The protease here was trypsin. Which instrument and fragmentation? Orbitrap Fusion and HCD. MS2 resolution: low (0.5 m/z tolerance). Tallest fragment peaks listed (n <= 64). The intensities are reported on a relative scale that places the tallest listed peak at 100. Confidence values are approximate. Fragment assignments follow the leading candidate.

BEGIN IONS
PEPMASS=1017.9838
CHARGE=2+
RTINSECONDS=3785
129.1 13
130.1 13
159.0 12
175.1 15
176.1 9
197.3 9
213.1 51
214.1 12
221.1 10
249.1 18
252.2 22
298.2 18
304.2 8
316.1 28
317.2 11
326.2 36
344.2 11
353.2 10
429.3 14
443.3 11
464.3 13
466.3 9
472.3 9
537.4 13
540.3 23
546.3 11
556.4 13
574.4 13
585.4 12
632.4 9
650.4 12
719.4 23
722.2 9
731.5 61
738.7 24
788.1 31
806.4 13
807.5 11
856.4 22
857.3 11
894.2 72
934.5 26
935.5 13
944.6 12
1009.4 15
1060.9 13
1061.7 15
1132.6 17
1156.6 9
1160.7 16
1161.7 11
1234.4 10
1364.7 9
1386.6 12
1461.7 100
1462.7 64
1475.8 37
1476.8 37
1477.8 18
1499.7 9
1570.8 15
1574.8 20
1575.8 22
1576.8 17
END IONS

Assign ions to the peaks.
175.1 (y1); 221.1 (a2); 249.1 (b2); 304.2 (y2); 443.3 (b4-H2O); 546.3 (a5); 556.4 (b5-H2O); 574.4 (b5); 632.4 (y10^2); 719.4 (y6); 731.5 (y12^2); 788.1 (y13^2); 856.4 (y7); 857.3 (y7 13C); 894.2 (y15^2); 944.6 (y16^2); 1132.6 (y9); 1364.7 (y11); 1461.7 (y12); 1462.7 (y12 13C); 1574.8 (y13); 1575.8 (y13 13C)

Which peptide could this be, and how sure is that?
1. FTPDIPTMLYHGTQEER (very high, 99%)